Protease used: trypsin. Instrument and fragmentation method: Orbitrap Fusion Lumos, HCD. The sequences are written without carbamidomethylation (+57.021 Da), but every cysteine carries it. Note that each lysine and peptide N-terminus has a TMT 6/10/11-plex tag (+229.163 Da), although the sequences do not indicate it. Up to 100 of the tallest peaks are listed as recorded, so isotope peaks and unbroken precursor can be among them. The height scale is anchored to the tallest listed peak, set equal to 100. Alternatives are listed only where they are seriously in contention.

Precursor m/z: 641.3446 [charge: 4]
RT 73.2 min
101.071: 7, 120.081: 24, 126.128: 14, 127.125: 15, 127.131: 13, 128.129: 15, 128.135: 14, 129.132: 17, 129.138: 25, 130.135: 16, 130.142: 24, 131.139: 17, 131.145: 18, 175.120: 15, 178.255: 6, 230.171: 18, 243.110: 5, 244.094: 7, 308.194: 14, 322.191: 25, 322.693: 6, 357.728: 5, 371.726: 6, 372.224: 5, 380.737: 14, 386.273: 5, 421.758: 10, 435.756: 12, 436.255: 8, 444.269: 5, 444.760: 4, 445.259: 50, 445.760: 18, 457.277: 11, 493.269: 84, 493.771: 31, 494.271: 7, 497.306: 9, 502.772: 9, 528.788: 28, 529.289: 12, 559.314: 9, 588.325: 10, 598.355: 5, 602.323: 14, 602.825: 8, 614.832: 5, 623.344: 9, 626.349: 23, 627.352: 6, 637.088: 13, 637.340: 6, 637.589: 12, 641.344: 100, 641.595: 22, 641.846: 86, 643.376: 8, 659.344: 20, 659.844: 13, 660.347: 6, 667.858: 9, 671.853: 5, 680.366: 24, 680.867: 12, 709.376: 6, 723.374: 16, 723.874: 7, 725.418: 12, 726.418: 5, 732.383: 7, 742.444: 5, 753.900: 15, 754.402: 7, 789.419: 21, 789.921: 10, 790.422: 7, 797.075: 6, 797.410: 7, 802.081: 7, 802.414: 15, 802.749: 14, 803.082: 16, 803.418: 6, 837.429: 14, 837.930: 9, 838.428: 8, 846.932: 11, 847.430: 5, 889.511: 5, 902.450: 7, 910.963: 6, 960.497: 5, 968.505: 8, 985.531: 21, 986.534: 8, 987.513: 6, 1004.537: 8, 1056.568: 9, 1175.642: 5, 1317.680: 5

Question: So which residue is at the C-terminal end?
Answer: Arginine [R].

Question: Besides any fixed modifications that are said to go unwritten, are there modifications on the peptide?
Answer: Modifications to report: none.

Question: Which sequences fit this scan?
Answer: RQEVQDAFNQLDENNKR (firm, 99%)

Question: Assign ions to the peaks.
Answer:
imm. Q 101.07
imm. F 120.08
reporter ion 126.13
reporter ion 127.13
reporter ion 127.13
reporter ion 128.13
reporter ion 128.14
reporter ion 129.13
reporter ion 129.14
reporter ion 130.14
reporter ion 130.14
reporter ion 131.14
reporter ion 131.15
y1 175.12
tag ion 230.17
NQ internal 243.11
QD internal 244.09
b3²⁺ 322.19
b3²⁺ M+1 322.69
b4²⁺ 371.73
b4²⁺ M+1 372.22
y4²⁺ 380.74
b1 386.27
b5²⁺ 435.76
b5²⁺ M+1 436.26
y5²⁺ 445.26
y5²⁺ M+1 445.76
b6²⁺ 493.27
b6²⁺ M+1 493.77
b6²⁺ M+2 494.27
b2-NH3 497.31
y6²⁺ 502.77
b7²⁺ 528.79
b7²⁺ M+1 529.29
y7²⁺ 559.31
b8²⁺ 602.32
b8²⁺ M+1 602.83
y8-NH3²⁺ 614.83
y8²⁺ 623.34
b3-NH3 626.35
b3-NH3 M+1 627.35
p-NH3⁴⁺ 637.09
p-NH3⁴⁺ M+1 637.34
p-NH3⁴⁺ M+2 637.59
p⁴⁺ 641.34
p⁴⁺ M+1 641.60
b3 643.38
b9²⁺ 659.34
b9²⁺ M+1 659.84
b9²⁺ M+2 660.35
y9-NH3²⁺ 671.85
y9²⁺ 680.37
y9²⁺ M+1 680.87
b10²⁺ 723.37
b10²⁺ M+1 723.87
b4-NH3 725.42
b4-NH3 M+1 726.42
b4 742.44
y10²⁺ 753.90
y10²⁺ M+1 754.40
y11²⁺ 789.42
y11²⁺ M+1 789.92
y11²⁺ M+2 790.42
b12²⁺ 837.43
b12²⁺ M+1 837.93
b12²⁺ M+2 838.43
y12²⁺ 846.93
y12²⁺ M+1 847.43
y5 889.51
y13-NH3²⁺ 902.45
y13²⁺ 910.96
y14²⁺ 960.50
b6-NH3 968.51
b6 985.53
b6 M+1 986.53
y6-NH3 987.51
y6 1004.54
b7 1056.57
b9 1317.68

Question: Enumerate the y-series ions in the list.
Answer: y1, y4, y5, y6, y7, y8, y9, y10, y11, y12, y13 and y14.

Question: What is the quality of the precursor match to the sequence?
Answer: The m/z calculates to 641.3411, so the error is +5.5 ppm.